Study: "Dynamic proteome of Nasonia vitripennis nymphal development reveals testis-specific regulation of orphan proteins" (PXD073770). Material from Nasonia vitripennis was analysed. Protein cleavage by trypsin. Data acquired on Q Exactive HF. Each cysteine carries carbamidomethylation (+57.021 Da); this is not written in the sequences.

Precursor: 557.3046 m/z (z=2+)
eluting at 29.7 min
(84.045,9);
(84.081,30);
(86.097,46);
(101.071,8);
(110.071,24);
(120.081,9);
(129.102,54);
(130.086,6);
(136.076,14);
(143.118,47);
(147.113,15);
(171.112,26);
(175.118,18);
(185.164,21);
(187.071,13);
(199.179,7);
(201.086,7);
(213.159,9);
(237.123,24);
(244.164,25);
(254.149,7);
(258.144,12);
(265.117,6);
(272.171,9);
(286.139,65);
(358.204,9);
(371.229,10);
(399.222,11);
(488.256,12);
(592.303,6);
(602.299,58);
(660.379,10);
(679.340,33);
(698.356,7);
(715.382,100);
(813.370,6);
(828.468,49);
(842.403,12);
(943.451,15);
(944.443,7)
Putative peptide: ADVILNNQAR (confidence 0.99)
Modifications: none
Elemental formula: C46H80N16O16
Theoretical neutral mass: 1112.5938 Da
Precursor error: +0.7 ppm
Backbone bonds with an ion: 6 of 9
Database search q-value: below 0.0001
Order not fixed by the main ion series: A1-D2, N7-A9
Peak identities:
imm. Q-17	84.045
imm. L/I	86.097
imm. Q	101.071
y1	175.118
int VI-28	185.164
b2	187.071
int VI	213.159
a3	258.144
b3	286.139
a4	371.229
b4	399.222
y4	488.256
y5	602.299
y6-17	698.356
y6	715.382
y7	828.468
Apparently also in the isolation window: AVTYSAYNPK, 2+, precursor 557.28. Ions: y1 147.113, b2 171.112, y2 244.164, y3 358.204, y5 592.303, y6 679.340, y7 842.403, y8 943.451